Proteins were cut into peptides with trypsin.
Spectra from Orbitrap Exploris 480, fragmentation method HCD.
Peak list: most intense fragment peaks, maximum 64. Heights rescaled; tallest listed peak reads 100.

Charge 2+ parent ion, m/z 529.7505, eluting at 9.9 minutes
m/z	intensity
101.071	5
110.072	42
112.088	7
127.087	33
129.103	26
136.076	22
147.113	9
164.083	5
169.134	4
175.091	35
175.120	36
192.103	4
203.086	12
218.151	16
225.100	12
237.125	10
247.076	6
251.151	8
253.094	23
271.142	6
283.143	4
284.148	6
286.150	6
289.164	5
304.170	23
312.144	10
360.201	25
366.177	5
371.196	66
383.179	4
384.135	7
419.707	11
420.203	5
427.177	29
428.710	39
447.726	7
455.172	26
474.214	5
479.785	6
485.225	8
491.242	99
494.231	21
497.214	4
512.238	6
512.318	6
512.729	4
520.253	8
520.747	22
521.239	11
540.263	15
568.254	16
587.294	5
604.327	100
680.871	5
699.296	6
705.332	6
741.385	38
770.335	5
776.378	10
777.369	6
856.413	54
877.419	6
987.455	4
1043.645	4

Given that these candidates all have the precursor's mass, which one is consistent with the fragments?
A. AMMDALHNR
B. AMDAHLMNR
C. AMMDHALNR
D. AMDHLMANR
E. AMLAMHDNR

Candidate D. b and y ions matched: 8 for A, 11 for B, 8 for C, 16 for D and 8 for E.

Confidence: firm, 99%
Fragment ions:
110.072  imm H
112.088  imm R-NH3
175.091  a(2)
175.120  y(1)
203.086  b(2)
225.100  DH-CO internal
247.076  MD internal
251.151  HL internal
253.094  DH internal
289.164  y(2)
360.201  y(3)
366.177  DHL internal
371.196  y(6) 2+
384.135  MDH internal
419.707  y(7)-H2O 2+
427.177  a(4)
428.710  y(7) 2+
455.172  b(4)
474.214  y(4)-NH3
485.225  y(8)-H2O 2+
491.242  y(4)
494.231  y(8) 2+
520.747  prec-H2O 2+
521.239  prec-NH3 2+
540.263  a(5)
568.254  b(5)
587.294  y(5)-NH3
604.327  y(5)
699.296  b(6)
741.385  y(6)
770.335  b(7)
856.413  y(7)
987.455  y(8)